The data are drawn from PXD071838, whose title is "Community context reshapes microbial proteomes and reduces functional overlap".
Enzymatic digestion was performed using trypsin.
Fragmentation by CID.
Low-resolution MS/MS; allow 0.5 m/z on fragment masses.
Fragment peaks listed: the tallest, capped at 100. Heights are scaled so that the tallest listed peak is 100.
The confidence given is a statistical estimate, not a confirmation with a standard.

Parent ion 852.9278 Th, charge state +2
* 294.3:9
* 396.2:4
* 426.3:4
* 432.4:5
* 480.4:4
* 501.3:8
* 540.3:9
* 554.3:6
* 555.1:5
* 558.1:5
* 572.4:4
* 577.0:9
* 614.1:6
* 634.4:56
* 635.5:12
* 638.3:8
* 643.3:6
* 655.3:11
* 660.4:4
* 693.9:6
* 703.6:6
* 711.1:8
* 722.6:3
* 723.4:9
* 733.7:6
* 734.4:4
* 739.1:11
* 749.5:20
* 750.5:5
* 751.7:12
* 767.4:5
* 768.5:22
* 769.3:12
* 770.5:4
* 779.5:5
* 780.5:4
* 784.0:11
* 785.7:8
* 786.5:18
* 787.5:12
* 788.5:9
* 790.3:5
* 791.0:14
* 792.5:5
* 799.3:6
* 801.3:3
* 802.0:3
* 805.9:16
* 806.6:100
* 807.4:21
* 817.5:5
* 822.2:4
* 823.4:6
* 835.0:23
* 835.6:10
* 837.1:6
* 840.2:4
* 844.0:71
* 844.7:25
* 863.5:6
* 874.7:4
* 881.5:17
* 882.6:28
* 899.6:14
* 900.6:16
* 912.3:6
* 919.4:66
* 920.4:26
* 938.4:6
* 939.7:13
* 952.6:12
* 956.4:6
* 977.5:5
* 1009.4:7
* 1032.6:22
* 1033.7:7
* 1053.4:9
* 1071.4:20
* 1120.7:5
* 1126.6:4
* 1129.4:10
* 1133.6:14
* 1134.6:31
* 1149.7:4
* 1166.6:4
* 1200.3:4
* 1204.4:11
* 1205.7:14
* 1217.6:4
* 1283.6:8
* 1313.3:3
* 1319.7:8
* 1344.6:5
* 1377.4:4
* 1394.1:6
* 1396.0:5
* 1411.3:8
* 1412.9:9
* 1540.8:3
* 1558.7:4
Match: IDGTNATIIGDGPGEFK
Confidence: 0.99
PTMs: none | Calculated mass: 1703.8366 Da | Precursor error: +2.6 ppm | Matched intensity: 55% | From protein: Glycosyltransferase family 36 (SAMN02745229_02956, A0A1M6AGG0) | Precursor neutral mass: 1703.841 Da | Residues whose order the peaks leave open: I1-D2, G3-N5, G12-P13, G14-E15
Fragment ions:
y8 806.6
precursor-H2O^2+ 844.0
y9 919.4
y6 634.4
b9-NH3 882.6
y9 isotope 920.4
b8-H2O 768.5
y10 1032.6
y8 isotope 807.4
y7 749.5
b11 1071.4
b8 786.5
b9-H2O 881.5
y11 1133.6
b9 899.6
b8-H2O isotope 769.3
y6 isotope 635.5
b7-H2O 655.3
y15^2+ 739.1
b11-H2O 1053.4
y2 294.3
b5 501.3
y10 isotope 1033.7
b6-H2O 554.3
b10 956.4
b10-H2O 938.4
y7 isotope 750.5
b16 1558.7
y4 480.4
b6 572.4
b16-H2O 1540.8